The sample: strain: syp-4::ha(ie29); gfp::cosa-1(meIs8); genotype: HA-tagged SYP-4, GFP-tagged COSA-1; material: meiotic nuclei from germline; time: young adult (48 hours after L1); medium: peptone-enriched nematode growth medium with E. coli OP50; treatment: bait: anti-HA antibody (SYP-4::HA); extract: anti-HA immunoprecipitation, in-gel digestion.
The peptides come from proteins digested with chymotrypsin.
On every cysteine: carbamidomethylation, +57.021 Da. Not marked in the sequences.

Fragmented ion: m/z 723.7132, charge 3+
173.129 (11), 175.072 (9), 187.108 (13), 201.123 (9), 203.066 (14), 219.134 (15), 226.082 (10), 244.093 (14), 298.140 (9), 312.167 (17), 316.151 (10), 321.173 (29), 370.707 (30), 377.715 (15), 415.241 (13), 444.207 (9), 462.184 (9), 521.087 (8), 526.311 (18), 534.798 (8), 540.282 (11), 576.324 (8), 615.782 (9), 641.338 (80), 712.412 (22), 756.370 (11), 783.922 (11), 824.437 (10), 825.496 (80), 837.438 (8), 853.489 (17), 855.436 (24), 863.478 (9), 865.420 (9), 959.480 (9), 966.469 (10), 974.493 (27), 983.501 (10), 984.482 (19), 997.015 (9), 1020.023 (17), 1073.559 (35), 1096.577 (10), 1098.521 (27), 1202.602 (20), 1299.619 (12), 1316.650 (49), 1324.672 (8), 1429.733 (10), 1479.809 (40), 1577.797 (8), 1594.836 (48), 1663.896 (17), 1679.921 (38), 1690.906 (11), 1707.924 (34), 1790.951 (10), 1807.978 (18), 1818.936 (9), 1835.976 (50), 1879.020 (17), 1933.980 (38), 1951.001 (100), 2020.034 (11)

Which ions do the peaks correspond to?
219.134 y2; 974.493 y8; 1073.559 y9; 1202.602 y10; 1316.650 y11; 1429.733 y12; 526.311 b5; 641.338 b6; 321.173 b6 2+; 370.707 b7 2+; 853.489 b8; 1096.577 b10; 1594.836 b14; 1707.924 b15; 1835.976 b16; 1951.001 b17; 201.123 y2-H2O; 316.151 y3-H2O; 444.207 y4-H2O; 1299.619 y11-NH3; 312.167 b6-H2O 2+; 540.282 b10-NH3 2+; 1577.797 b14-NH3; 1818.936 b16-NH3; 1933.980 b17-NH3; 2020.034 b18-H2O; 825.496 a8; 1679.921 a15; 1807.978 a16; 175.072 int DS-CO; 203.066 int DS; 226.082 int NE-H2O; 244.093 int NE

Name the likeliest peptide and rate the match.
RGPSKDVINEVERNLQDSL
ID confidence: high